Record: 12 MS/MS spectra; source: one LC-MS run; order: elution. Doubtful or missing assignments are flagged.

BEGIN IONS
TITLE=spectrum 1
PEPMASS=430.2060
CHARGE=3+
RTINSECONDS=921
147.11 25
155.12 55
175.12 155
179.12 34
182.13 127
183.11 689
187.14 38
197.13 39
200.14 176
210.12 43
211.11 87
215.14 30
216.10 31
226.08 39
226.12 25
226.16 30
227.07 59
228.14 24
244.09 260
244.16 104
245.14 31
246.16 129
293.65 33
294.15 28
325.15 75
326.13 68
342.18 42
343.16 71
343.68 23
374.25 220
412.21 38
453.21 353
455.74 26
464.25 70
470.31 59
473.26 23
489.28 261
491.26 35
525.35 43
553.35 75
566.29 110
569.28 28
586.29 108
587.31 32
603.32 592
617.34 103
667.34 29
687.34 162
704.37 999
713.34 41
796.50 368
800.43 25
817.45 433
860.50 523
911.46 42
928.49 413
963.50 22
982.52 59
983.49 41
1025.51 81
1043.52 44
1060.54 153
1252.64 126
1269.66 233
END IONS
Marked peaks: 147.11 -> y1; 244.16 -> y2; 228.14 -> y4++; 586.29 -> y5; 293.65 -> y5++; 342.18 -> y6++; 226.16 -> y2-H2O; 569.28 -> y5-NH3
Shortlist:
1) DDQVFPMNPPK as its M+1 isotope, probability 20%
2) DQDVFPMNPPK as its M+1 isotope, probability 5%
Measured neutral mass: 1287.596 Da (M+1 peak)

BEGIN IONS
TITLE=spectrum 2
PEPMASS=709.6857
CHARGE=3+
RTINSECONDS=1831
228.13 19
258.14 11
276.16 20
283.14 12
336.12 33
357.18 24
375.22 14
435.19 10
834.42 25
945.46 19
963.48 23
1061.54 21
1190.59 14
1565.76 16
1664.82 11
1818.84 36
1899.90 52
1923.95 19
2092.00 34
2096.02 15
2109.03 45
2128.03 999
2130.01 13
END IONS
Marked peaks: 963.48 -> y11; 1899.90 -> y22; 1565.76 -> b18; 1664.82 -> b19; 945.46 -> y11-H2O
Shortlist:
1) GR[Methyl]GGGGGGFRGFSSGSAVVSGGSR, probability 30%
2) GRGGGGGGFR[Methyl]GFSSGSAVVSGGSR, probability 5%
Measured neutral mass: 2126.035 Da

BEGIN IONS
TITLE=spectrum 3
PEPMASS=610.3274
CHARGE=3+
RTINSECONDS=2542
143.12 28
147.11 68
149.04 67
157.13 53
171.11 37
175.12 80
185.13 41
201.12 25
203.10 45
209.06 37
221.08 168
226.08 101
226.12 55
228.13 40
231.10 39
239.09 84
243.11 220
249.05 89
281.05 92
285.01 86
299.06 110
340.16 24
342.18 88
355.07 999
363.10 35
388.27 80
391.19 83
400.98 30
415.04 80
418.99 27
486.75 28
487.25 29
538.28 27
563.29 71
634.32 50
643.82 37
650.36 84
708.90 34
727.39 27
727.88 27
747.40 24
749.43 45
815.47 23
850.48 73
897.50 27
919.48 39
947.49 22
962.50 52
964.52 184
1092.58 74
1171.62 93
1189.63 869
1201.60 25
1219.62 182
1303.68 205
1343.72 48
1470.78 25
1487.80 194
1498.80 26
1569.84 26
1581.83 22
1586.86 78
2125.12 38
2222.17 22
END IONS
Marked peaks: 175.12 -> y1; 388.27 -> y3; 650.36 -> y5; 749.43 -> y6; 850.48 -> y7; 964.52 -> y8; 1092.58 -> y9; 1189.63 -> y10; 1303.68 -> y11; 1487.80 -> y13; 1586.86 -> y14; 243.11 -> b2; 342.18 -> b3; 947.49 -> y8-NH3; 538.28 -> y9-NH3++; 1171.62 -> y10-H2O; 643.82 -> y11-NH3++; 1470.78 -> y13-NH3; 1569.84 -> y14-NH3; 226.08 -> b2-NH3; 143.12 -> VA-CO internal; 157.13 -> AL-CO internal; 171.11 -> VA internal; 185.13 -> AL internal; 201.12 -> TV internal; 226.12 -> PQ internal; 228.13 -> QV internal; 340.16 -> NPQ internal
Shortlist:
1) NQVALNPQNTVFDAK[Methyl]R, probability 85%
PTMs: methylation on K15
Error: +0.7 ppm
Cleavages seen: 11 of 15
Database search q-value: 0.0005
Measured neutral mass: 1827.960 Da

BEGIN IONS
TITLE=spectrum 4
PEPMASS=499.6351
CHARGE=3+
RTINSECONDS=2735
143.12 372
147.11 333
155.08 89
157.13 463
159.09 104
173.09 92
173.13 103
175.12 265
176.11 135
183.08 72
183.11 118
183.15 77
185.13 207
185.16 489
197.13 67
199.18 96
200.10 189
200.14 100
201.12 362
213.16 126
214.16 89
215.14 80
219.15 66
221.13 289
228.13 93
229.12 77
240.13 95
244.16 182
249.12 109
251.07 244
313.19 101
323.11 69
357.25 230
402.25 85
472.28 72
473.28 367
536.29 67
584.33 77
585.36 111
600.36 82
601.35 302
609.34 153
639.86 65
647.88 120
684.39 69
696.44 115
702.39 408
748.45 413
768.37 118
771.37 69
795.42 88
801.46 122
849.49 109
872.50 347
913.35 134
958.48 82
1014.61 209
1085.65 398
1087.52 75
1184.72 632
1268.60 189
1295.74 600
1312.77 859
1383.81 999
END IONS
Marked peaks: 175.12 -> y1; 402.25 -> y3; 473.28 -> y4; 702.39 -> y6; 801.46 -> y7; 872.50 -> y8; 1014.61 -> y9; 1085.65 -> y10; 1184.72 -> y11; 1312.77 -> y12; 1383.81 -> y13; 185.13 -> b2; 313.19 -> b3; 696.44 -> b7; 684.39 -> y6-H2O; 1295.74 -> y12-NH3; 647.88 -> y12-H2O++; 157.13 -> a2; 173.13 -> VT-CO internal; 183.11 -> VT-H2O internal; 200.10 -> AQ internal; 200.14 -> QV-CO internal; 201.12 -> VT internal; 214.16 -> AK[Methyl] internal; 228.13 -> QV internal
Shortlist:
1) LAQVAK[Methyl]AVTQALNR, probability 90%
PTMs: methylation on K6
Error: +0.0 ppm
Cleavages seen: 11 of 13
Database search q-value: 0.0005
Measured neutral mass: 1495.883 Da

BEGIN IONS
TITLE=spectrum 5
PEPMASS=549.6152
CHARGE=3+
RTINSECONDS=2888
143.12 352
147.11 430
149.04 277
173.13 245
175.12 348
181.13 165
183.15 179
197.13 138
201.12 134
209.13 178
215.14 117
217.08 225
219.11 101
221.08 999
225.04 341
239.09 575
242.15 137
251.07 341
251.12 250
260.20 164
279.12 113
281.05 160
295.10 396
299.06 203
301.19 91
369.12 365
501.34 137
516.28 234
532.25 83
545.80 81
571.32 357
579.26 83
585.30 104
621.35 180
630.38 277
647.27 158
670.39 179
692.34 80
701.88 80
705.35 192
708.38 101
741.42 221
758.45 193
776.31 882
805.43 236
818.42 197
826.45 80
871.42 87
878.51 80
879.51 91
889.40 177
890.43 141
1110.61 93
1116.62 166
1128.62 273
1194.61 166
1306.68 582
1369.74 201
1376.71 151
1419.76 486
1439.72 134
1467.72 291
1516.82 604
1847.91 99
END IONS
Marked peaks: 147.11 -> y1; 260.20 -> y2; 501.34 -> y4; 630.38 -> y5; 758.45 -> y6; 701.88 -> y11++; 647.27 -> b5; 776.31 -> b6; 889.40 -> b7; 741.42 -> y6-NH3; 217.08 -> a2
Shortlist:
1) DEEK[Methyl]MELQEIQLK, probability 65%
2) DEE[Methyl]KMELQEIQLK, probability 10%
3) DEE[Methyl]KMEIQEIQLK, probability 10%
Measured neutral mass: 1645.824 Da

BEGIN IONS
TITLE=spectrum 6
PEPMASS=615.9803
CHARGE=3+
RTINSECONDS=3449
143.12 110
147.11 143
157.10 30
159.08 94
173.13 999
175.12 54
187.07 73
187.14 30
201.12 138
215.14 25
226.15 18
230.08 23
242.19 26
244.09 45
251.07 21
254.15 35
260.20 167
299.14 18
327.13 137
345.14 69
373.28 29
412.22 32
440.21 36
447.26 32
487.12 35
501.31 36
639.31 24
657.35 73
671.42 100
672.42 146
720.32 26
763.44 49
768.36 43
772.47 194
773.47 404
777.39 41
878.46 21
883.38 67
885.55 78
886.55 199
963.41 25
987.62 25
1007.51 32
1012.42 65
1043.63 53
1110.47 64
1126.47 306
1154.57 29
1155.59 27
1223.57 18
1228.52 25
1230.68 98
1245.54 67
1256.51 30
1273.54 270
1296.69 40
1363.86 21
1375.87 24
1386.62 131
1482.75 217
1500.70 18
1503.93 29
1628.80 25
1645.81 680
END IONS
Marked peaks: 147.11 -> y1; 260.20 -> y2; 373.28 -> y3; 187.14 -> y3++; 763.44 -> y6; 878.46 -> y7; 1007.51 -> y8; 1154.57 -> y9; 1296.69 -> y10; 1482.75 -> y12; 1645.81 -> y13; 201.12 -> b2; 242.19 -> y2-H2O; 173.13 -> a2; 159.08 -> GE-CO internal; 187.07 -> GE internal; 244.09 -> EN internal
Shortlist:
1) SIYGEK[Methyl]FEDENFILK, probability 85%
PTMs: methylation on K6
Error: -0.3 ppm
Cleavages seen: 10 of 14
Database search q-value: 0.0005
Measured neutral mass: 1844.919 Da

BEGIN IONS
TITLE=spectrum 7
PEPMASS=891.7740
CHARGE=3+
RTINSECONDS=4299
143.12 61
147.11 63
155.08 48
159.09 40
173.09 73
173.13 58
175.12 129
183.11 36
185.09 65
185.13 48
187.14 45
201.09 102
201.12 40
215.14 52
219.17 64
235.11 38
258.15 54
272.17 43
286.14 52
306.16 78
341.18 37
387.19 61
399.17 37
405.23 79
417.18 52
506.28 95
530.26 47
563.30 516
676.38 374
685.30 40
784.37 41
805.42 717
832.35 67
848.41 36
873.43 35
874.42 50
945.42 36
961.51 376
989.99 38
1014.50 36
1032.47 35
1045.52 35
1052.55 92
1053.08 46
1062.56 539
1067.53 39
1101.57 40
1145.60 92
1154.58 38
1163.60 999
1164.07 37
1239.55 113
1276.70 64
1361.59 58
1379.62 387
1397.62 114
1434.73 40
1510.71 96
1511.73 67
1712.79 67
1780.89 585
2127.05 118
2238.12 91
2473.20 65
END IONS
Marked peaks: 175.12 -> y1; 306.16 -> y2; 405.23 -> y3; 506.28 -> y4; 563.30 -> y5; 676.38 -> y6; 805.42 -> y7; 989.99 -> y18++; 1163.60 -> y21++; 2473.20 -> y22; 201.09 -> b2; 1154.58 -> y21-H2O++; 417.18 -> b4-H2O; 530.26 -> b5-H2O; 173.09 -> a2; 173.13 -> SL-CO internal; 183.11 -> SL-H2O internal; 187.14 -> TI-CO internal; 201.12 -> SL internal; 215.14 -> TI internal; 235.11 -> FS internal; 258.15 -> KE internal; 286.14 -> DK[Acetyl] internal; 387.19 -> DGTI internal; 143.12 -> K(ac) immonium
Shortlist:
1) EAFSLFDK[Acetyl]DGDGTITTKELGTVMR, probability 20%
2) EAFSLFDKDGDGTITTK[Acetyl]ELGTVMR, probability 20%
Measured neutral mass: 2672.300 Da

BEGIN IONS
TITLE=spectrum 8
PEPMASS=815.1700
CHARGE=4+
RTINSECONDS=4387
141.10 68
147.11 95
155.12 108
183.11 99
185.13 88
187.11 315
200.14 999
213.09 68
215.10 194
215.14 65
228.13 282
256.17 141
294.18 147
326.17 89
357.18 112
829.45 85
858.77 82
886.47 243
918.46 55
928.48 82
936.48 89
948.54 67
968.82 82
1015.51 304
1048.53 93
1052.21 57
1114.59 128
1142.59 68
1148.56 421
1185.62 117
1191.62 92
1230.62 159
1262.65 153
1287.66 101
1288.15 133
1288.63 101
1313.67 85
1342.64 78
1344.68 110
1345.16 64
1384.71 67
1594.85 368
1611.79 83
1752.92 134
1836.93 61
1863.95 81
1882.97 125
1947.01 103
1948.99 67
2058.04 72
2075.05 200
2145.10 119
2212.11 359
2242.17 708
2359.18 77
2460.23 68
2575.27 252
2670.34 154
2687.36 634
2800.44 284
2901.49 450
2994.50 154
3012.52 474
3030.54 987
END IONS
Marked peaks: 147.11 -> y1; 294.18 -> y2; 936.48 -> y8; 1148.56 -> y10; 1342.64 -> y12; 1947.01 -> y17; 2075.05 -> y18; 2212.11 -> y19; 2359.18 -> y20; 2460.23 -> y21; 1230.62 -> y21++; 858.77 -> y22+++; 2687.36 -> y23; 2800.44 -> y24; 2901.49 -> y25; 3030.54 -> y26; 1048.53 -> y27+++; 228.13 -> b2; 357.18 -> b3; 918.46 -> y8-H2O; 2058.04 -> y18-NH3; 2670.34 -> y23-NH3; 3012.52 -> y26-H2O; 200.14 -> a2; 187.11 -> SV internal; 213.09 -> PD internal; 215.14 -> TI internal
Shortlist:
1) NIETIINTFHQYSVK[Methyl]LGHPDTLNQGEFK, probability 80%
Measured neutral mass: 3256.651 Da

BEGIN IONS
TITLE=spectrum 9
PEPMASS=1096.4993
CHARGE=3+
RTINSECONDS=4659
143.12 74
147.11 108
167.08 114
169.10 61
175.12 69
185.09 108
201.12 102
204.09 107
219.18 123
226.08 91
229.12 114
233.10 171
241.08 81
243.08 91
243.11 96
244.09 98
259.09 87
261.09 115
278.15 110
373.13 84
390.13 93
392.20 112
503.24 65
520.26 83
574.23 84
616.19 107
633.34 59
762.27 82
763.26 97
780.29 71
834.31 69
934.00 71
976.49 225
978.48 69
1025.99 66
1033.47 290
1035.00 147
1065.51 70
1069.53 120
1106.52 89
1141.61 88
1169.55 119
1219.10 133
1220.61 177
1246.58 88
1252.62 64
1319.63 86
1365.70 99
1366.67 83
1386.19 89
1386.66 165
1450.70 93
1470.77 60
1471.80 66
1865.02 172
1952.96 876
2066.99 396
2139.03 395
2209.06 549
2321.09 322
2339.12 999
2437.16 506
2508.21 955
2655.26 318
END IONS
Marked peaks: 147.11 -> y1; 278.15 -> y2; 392.20 -> y3; 520.26 -> y4; 633.34 -> y5; 503.24 -> y8++; 976.49 -> y16++; 2066.99 -> y17; 1069.53 -> y18++; 2209.06 -> y19; 1169.55 -> y20++; 2437.16 -> y21; 1219.10 -> y21++; 2508.21 -> y22; 2655.26 -> y23; 261.09 -> b2; 390.13 -> b3; 780.29 -> b6; 2321.09 -> y20-NH3; 1319.63 -> y23-NH3++; 243.08 -> b2-H2O; 616.19 -> b5-NH3; 762.27 -> b6-H2O; 763.26 -> b6-NH3; 834.31 -> b7-NH3; 233.10 -> a2; 201.12 -> VE-CO internal; 226.08 -> EN-H2O internal; 229.12 -> VE internal; 241.08 -> EE-H2O internal; 243.11 -> QN internal; 244.09 -> EN internal; 259.09 -> EE internal
Shortlist:
1) EMEENFAVEAAN[Deamidated]YQDTIGRLQDEIQNMK, probability 90%
PTMs: deamidation on N12
Error: +0.1 ppm
Cleavages seen: 16 of 27
Measured neutral mass: 3286.476 Da

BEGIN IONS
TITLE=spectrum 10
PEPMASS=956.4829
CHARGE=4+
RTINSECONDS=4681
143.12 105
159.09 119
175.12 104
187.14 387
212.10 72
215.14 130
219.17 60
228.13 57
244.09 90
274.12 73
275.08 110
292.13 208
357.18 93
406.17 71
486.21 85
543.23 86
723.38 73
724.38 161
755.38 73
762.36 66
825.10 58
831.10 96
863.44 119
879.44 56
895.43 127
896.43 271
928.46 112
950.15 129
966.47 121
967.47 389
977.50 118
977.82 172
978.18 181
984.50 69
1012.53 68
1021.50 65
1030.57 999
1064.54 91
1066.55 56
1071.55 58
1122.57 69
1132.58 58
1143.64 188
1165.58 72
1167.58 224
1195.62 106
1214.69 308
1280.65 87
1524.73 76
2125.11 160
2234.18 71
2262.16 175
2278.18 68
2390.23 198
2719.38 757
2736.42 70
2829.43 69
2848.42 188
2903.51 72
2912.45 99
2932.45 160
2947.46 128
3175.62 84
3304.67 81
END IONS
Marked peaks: no ion series assigned
Shortlist: unknown
Measured neutral mass: 3821.902 Da

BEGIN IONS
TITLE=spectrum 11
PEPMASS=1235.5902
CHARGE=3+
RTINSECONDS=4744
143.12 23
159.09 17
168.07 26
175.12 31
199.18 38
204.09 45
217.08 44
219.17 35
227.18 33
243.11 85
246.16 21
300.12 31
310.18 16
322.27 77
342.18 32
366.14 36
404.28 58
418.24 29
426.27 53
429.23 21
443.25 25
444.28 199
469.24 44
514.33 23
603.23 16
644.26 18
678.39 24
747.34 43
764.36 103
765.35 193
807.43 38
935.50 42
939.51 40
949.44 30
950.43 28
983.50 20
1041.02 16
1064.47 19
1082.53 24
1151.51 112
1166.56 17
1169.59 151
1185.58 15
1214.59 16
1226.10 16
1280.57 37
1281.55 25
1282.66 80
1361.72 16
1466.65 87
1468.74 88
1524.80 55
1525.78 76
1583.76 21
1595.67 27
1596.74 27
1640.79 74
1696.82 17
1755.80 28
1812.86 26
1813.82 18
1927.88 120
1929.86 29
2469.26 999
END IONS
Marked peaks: 310.18 -> y2; 764.36 -> y6; 949.44 -> y8; 1064.47 -> y9; 1151.51 -> y10; 1595.67 -> y13; 243.11 -> b2; 342.18 -> b3; 1583.76 -> b28++; 1640.79 -> b29++; 747.34 -> y6-NH3; 159.09 -> W immonium
Shortlist:
1) NQVSLTC[Carbamidomethyl]LVKGFYPSDISVEWESN[Deamidated]GQPENNYK as its M+1 isotope, probability 60%
2) NQVSLTC[Carbamidomethyl]LVKGFYPSDISVEWESNGQPENN[Deamidated]YK as its M+1 isotope, probability 10%
3) NQVSLTC[Carbamidomethyl]LVKGFYPSDISVEWESNGQPEN[Deamidated]NYK as its M+1 isotope, probability 10%
Measured neutral mass: 3703.749 Da (M+1 peak)

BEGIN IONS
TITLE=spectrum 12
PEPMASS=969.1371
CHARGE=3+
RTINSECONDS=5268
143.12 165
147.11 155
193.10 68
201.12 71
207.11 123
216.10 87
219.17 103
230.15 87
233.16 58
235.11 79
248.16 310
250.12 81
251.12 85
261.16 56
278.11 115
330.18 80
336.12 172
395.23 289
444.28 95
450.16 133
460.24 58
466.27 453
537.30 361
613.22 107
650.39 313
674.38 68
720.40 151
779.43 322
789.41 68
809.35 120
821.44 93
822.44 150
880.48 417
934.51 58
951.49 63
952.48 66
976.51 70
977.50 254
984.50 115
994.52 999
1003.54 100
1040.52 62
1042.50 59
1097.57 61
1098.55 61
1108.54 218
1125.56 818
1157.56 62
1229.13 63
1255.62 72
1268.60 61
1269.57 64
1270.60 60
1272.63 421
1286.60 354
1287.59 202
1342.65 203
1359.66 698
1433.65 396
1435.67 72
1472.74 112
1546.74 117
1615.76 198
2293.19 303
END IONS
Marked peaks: 147.11 -> y1; 248.16 -> y2; 395.23 -> y3; 466.27 -> y4; 537.30 -> y5; 650.39 -> y6; 779.43 -> y7; 880.48 -> y8; 994.52 -> y9; 1125.56 -> y10; 1272.63 -> y11; 1359.66 -> y12; 1472.74 -> y13; 2293.19 -> y20; 336.12 -> b3; 450.16 -> b4; 613.22 -> b5; 1157.56 -> b10; 1286.60 -> b11; 1433.65 -> b12; 1546.74 -> b13; 230.15 -> y2-H2O; 976.51 -> y9-H2O; 977.50 -> y9-NH3; 1108.54 -> y10-NH3; 809.35 -> b7-H2O; 1269.57 -> b11-NH3; 1615.76 -> b14-H2O; 201.12 -> LS internal; 207.11 -> SF-CO internal; 216.10 -> NT internal; 233.16 -> FL-CO internal; 235.11 -> SF internal; 250.12 -> YN-CO internal; 261.16 -> FL internal; 278.11 -> YN internal; 460.24 -> SK[Methyl]TE internal
Shortlist:
1) DGYNYTLSK[Methyl]TEFLSFMNTELAAFTK, probability 80%
Measured neutral mass: 2904.389 Da

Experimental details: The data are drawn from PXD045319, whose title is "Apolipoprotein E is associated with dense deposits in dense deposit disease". In terms of species, the sample is from Homo sapiens. The sample: material: laser-microdissected glomeruli (FFPE kidney biopsy); clinical group: C3 glomerulonephritis. The digestion used trypsin.